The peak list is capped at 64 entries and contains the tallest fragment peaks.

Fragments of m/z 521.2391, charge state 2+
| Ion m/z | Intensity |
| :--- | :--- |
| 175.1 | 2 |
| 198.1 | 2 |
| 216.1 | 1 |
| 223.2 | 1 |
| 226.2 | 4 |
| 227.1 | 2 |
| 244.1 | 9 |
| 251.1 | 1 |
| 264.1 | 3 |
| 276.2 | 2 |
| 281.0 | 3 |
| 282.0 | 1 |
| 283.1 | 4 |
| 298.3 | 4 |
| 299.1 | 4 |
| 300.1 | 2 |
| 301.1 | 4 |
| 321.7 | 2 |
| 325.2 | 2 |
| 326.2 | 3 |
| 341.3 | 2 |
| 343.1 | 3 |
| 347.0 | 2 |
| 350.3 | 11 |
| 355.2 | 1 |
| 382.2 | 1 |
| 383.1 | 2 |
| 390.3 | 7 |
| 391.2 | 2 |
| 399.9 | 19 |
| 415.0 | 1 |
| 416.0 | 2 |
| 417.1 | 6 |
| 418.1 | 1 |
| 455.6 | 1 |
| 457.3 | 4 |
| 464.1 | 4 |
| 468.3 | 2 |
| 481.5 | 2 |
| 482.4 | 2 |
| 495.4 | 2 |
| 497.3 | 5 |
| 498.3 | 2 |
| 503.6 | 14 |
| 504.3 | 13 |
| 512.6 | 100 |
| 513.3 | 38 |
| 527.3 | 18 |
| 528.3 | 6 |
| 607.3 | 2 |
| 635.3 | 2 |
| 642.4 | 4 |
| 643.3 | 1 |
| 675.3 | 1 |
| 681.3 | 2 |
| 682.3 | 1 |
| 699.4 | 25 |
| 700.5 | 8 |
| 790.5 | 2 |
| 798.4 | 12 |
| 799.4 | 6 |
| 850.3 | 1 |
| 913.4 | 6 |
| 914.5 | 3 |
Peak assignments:
ion	m/z
y1	175.1
b2-H2O	226.2
b2	244.1
y4++	264.1
y2	276.2
y5++	321.7
b3-H2O	325.2
b3-NH3	326.2
b3	343.1
y6++	350.3
y3	390.3
y3 13C	391.2
y7++	399.9
y8++	457.3
b5-H2O	497.3
precursor-H2O++	512.6
y4	527.3
y4 13C	528.3
b6-NH3	635.3
y5	642.4
y5 13C	643.3
y6	699.4
y6 13C	700.5
y7	798.4
y7 13C	799.4
y8	913.4
y8 13C	914.5
Ranked matches: {"QDVGDHNTR": "high"}
Formula: C40H64N16O17
Monoisotopic mass: 1040.4635 Da
Mass error: +0.1 ppm
Matched intensity: 66%
Bonds covered: 8 of 8
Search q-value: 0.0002
Order not shown by the fragments: none

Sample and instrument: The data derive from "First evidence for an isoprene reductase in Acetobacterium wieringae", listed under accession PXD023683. Proteolysis was carried out with trypsin. Measured on Orbitrap Fusion Lumos (HCD). Fragments were measured at unit resolution, so match them within 0.5 m/z.